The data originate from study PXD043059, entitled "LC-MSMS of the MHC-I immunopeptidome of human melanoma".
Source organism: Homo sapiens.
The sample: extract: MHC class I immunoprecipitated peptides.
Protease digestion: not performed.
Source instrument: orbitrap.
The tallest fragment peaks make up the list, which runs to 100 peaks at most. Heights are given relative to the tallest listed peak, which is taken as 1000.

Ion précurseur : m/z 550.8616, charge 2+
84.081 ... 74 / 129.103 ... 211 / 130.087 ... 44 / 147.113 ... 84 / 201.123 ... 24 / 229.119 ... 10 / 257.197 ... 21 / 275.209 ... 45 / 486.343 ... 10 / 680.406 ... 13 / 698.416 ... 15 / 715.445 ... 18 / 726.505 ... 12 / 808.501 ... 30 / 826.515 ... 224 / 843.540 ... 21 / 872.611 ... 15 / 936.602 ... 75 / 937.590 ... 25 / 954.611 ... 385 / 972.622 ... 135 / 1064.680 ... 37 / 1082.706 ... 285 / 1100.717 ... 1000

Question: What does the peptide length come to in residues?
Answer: Residues: 9.

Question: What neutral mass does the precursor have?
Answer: Computed: 1099.709 Da. Method: (m/z − 1.00728) × 2.

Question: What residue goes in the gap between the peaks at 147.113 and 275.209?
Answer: gap=128.096; residue=lysine (K); residue mass=128.095

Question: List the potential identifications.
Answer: EVIRVTKKK
Probability correct: 99%

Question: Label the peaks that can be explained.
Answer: Imm-K-NH3 at 84.081, y1-H2O at 129.103, y1-NH3 at 130.087, y1 at 147.113, a2 at 201.123, b2 at 229.119, y2-H2O at 257.197, y2 at 275.209, y8++ at 486.343, b6-H2O at 680.406, b6 at 698.416, b7-H2O at 808.501, b7 at 826.515, y7 at 872.611, b8-H2O at 936.602, b8-NH3 at 937.590, b8 at 954.611, precursor at 1100.717